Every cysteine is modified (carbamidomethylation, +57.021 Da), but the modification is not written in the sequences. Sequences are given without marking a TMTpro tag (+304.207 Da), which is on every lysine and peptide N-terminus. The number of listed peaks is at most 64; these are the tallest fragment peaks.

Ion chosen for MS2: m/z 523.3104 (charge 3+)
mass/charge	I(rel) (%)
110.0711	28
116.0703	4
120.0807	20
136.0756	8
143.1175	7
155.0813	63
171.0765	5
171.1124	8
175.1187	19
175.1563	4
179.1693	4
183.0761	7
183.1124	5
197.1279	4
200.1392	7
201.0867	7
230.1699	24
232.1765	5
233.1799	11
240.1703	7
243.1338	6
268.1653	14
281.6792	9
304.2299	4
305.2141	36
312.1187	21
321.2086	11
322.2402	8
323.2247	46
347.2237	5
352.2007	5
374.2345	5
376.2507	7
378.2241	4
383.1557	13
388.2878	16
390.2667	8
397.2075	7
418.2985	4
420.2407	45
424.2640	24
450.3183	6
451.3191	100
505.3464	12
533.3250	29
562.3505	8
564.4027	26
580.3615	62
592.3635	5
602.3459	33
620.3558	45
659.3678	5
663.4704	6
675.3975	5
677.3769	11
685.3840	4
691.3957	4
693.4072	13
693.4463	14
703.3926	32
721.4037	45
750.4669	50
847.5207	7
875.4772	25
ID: DLSTPGLEK - 0.99
PTMs: only the fixed ones | Formula: C57[13C]14H120N12[15N]4O22 | Mass error: -1.3 ppm | Protein's organism: Homo sapiens | Neutral mass: 1566.909 Da
Peak assignments: 451.32 (y1), 580.36 (y2), 693.45 (y3), 347.22 (y3^2+), 750.47 (y4), 847.52 (y5), 424.26 (y5^2+), 420.24 (b1), 533.33 (b2), 620.36 (b3), 721.40 (b4), 875.48 (b6), 562.35 (y2-H2O), 281.68 (y2-H2O^2+), 602.35 (b3-H2O), 703.39 (b4-H2O), 592.36 (a3), 693.41 (a4), 143.12 (int(GL-CO)), 155.08 (int(PG)), 171.11 (int(GL)), 243.13 (int(LE)), 268.17 (int(PGL)), 397.21 (int(PGLE)), 305.21 (intact tag)

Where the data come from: Material from Homo sapiens was analysed. The peptides result from digestion with trypsin. The spectra come from Orbitrap Exploris 480, and fragmentation was by HCD.